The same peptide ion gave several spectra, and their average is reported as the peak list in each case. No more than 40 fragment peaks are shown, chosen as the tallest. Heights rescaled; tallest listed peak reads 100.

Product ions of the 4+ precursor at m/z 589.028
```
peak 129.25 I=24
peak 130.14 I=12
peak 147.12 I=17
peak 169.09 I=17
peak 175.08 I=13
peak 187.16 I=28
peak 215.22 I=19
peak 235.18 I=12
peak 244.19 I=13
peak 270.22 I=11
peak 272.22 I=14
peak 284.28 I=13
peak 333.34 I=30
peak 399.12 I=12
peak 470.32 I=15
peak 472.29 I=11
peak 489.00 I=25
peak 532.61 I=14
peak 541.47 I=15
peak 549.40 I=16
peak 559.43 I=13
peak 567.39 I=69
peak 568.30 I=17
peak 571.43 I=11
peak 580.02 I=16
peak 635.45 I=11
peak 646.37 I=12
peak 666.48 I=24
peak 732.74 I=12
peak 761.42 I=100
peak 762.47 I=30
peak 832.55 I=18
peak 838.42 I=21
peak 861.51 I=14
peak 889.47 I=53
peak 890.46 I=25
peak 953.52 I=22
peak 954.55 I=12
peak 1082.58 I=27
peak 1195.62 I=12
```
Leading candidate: DRLSSSDAGPATLEDGDVPHGEK
Assignment confidence: high
PTMs: none
Theoretical neutral mass: 2352.0830 Da
Matched intensity: 76%
Interpreted peaks:
129.25 y1-H2O
147.12 y1
244.19 a2
272.22 b2
284.28 y5 2+
333.34 y3
470.32 y4
472.29 b4
489.00 y14 3+
549.40 y5-H2O
559.43 b5
567.39 y5
568.30 y5 13C
580.02 b12 2+
646.37 b6
666.48 y6
732.74 y14 2+
761.42 b7 or y15 2+
832.55 b8
838.42 y8
861.51 a9
889.47 b9
890.46 b9 13C
953.52 y9
954.55 y9 13C
1082.58 y10
1195.62 y11

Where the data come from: The sample derives from Zea mays. Frag. method: HCD. Low-resolution MS/MS; allow 0.5 m/z on fragment masses.